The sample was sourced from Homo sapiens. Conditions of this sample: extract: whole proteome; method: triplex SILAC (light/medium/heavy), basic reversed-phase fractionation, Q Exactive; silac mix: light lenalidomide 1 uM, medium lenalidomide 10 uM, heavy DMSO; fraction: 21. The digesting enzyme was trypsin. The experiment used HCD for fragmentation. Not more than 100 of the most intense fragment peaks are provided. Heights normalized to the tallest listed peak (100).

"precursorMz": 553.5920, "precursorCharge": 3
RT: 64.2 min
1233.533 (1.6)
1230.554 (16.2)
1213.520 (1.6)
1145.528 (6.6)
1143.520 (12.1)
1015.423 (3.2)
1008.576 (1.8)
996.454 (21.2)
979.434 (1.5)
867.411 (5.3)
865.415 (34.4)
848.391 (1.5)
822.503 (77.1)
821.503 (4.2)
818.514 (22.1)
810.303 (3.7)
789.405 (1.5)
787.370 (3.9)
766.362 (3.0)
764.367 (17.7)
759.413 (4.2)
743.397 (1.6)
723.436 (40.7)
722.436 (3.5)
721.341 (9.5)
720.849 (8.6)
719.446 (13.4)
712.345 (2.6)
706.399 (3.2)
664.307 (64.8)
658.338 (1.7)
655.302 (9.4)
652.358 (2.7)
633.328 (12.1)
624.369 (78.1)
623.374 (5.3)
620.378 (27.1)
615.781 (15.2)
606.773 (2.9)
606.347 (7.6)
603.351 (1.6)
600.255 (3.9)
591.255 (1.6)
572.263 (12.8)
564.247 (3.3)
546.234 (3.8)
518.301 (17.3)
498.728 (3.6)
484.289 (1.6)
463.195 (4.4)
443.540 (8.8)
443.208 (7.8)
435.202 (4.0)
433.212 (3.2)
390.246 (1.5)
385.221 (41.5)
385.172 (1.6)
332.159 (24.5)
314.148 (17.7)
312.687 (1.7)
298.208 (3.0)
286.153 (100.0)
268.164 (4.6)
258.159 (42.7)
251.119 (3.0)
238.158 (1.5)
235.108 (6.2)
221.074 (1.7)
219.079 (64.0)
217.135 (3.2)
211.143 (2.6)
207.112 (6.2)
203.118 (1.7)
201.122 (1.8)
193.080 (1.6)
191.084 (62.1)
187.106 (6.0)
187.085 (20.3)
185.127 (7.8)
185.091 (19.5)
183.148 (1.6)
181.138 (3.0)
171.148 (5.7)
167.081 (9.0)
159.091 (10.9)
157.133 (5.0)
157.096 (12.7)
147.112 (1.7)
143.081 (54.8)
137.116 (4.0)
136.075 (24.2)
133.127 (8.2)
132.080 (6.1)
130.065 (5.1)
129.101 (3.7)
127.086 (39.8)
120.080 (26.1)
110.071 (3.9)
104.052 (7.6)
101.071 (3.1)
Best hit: SMIPSFMTMDQSRK
Estimated confidence: confident, 99%
Other candidates: none close
Molecular formula: C69H115N19O22S3
Theoretical neutral mass: 1657.7626 Da
Precursor mass error: -5.1 ppm
Matched intensity: 37%
Species: Homo sapiens
Neutral mass: 1657.754 Da
Residues the ladder does not order: S1-M2, S12-R13
Matched peaks: imm(Q) (101.071), imm(M) (104.052), imm(F) (120.080), y1-H2O (129.101), y1 (147.112), a2 (191.084), b2 (219.079), b3-H2O (314.148), b3 (332.159), y3 (390.246), y7^2+ (433.212), y11^3+ (443.208), y11^3+ 13C (443.540), int. PSFM (463.195), y8^2+ (498.728), y4 (518.301), int. PSFMT (564.247), y9^2+ (572.263), y10-H2O^2+ (606.773), y10^2+ (615.781), y5 (633.328), y11-H2O^2+ (655.302), y11^2+ (664.307), y12^2+ (720.849), y6 (764.367), y7-NH3 (848.391), y7 (865.415), y8-NH3 (979.434), y8 (996.454), y9 (1143.520), y10-NH3 (1213.520), y10 (1230.554)